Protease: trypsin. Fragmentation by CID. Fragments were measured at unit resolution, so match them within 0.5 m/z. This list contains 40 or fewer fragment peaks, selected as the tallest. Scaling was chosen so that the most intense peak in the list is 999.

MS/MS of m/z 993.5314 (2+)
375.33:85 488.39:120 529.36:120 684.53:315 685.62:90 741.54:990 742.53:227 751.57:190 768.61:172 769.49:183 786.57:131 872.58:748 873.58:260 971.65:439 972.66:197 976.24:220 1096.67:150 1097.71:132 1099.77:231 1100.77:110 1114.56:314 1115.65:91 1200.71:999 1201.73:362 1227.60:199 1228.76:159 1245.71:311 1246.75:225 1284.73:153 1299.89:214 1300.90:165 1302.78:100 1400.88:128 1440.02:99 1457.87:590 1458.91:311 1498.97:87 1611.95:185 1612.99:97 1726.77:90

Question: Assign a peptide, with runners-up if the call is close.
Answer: ATENIGTVTQVMGPVLDIK
Confidence in the match: 0.99
Competing matches: none close

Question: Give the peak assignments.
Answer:
m/z 375.33: y3
m/z 488.39: y4
m/z 529.36: b5
m/z 684.53: y6
m/z 685.62: y6 M+1
m/z 741.54: y7
m/z 742.53: y7 M+1
m/z 768.61: b8-H2O
m/z 769.49: b8-NH3
m/z 786.57: b8
m/z 872.58: y8
m/z 873.58: y8 M+1
m/z 971.65: y9
m/z 972.66: y9 M+1
m/z 1096.67: b11-H2O
m/z 1097.71: b11-H2O M+1
m/z 1099.77: y10
m/z 1100.77: y10 M+1
m/z 1114.56: b11
m/z 1115.65: b11 M+1
m/z 1200.71: y11
m/z 1201.73: y11 M+1
m/z 1227.60: b12-H2O
m/z 1228.76: b12-H2O M+1
m/z 1245.71: b12
m/z 1246.75: b12 M+1
m/z 1284.73: b13-H2O
m/z 1299.89: y12
m/z 1300.90: y12 M+1
m/z 1302.78: b13
m/z 1400.88: y13
m/z 1457.87: y14
m/z 1458.91: y14 M+1
m/z 1498.97: b15
m/z 1611.95: b16
m/z 1612.99: b16 M+1

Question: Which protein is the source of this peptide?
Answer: ATP synthase subunit beta (atpD, A0A1M6BYC6, Butyrivibrio fibrisolvens), residues 2 to 20.

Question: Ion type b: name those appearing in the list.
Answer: b5, b8, b11, b12, b13, b15 and b16.